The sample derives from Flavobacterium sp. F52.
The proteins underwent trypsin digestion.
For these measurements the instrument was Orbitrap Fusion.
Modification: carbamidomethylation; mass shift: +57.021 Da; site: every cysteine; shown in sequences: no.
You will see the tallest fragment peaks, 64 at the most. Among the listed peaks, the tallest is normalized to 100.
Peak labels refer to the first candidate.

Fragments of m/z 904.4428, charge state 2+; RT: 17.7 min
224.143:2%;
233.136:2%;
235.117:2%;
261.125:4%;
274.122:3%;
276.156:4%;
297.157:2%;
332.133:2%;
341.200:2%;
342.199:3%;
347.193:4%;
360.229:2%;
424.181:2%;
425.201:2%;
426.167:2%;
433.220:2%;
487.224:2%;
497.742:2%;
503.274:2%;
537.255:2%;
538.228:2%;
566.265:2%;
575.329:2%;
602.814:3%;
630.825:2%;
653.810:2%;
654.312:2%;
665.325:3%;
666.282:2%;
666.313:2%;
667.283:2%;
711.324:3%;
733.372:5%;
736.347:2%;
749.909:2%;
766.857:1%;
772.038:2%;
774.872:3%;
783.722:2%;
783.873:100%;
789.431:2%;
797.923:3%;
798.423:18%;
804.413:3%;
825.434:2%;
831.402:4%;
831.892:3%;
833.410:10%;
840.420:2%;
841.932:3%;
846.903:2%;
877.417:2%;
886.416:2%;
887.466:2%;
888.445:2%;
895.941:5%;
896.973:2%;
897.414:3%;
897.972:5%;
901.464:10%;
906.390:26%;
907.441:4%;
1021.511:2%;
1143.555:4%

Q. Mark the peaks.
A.
* 276.156 = y2 +EK
* 347.193 = y3 +A
* 733.372 = y6 +KEE
* 804.413 = y7 +A
* 901.464 = y8 +P
* 1143.555 = y11 +GGQ
* 653.810 = y12++ +Y
* 783.873 = y14++ +PY
* 833.410 = y15++ +V
* 665.325 = b6
* 907.441 = b9 +GGQ
* 766.857 = b15++
* 831.402 = b16++ +E
* 774.872 = y14-H2O++
* 224.143 = b3-H2O
* 895.941 = parent-NH3++
* 261.125 = int PY
* 297.157 = int QPA
* 538.228 = int PYYGG
* 654.312 = y12++ 13C

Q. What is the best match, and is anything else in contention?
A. AAVPYYGGQPAKEEAEK, 99%